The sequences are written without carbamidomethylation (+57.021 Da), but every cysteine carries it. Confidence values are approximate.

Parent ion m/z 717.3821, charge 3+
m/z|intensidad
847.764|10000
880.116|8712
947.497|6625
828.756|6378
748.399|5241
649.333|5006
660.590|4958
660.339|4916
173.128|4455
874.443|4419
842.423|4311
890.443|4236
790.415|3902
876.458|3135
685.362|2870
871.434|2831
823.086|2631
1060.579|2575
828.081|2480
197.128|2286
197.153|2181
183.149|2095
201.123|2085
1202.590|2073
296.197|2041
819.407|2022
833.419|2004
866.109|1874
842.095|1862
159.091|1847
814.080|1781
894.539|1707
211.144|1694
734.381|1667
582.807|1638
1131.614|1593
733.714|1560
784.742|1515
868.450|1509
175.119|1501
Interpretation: SLPVVYMTQALAQVCAASLK (90%)
Elemental formula: C95H160N24O28S2 | Theoretical neutral mass: 2149.1275 Da | Precursor mass error: -1.4 ppm | Share of listed intensity explained: 31% | Bonds covered: 8 of 19 | Source protein: Nucleoporin Ndc1 (Ndc1, Q9VCG4) | Stretches of unproven order: S1-L2, P3-M7, T8-Q9, C15-K20
Peak identities:
947.497	y9
748.399	y7
649.333	y6
173.128	a2
790.415	b7
876.458	y8
1060.579	y10
201.123	b2
296.197	PVV internal
819.407	y15-NH3++
1131.614	y11
868.450	y16-H2O++

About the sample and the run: The origin of the sample is Drosophila melanogaster. TurboID proximity labeling in Drosophila ovaries was used to map the proximal proteome of the piRNA biogenesis endoribonuclease Zucchini (Zuc). Biotinylated peptides from ovaries expressing Zuc-TurboID were compared with a control TurboID construct, here a nuclear export signal (NES) TurboID. The digestion used trypsin. Instrument: Orbitrap Eclipse (fragmentation by HCD).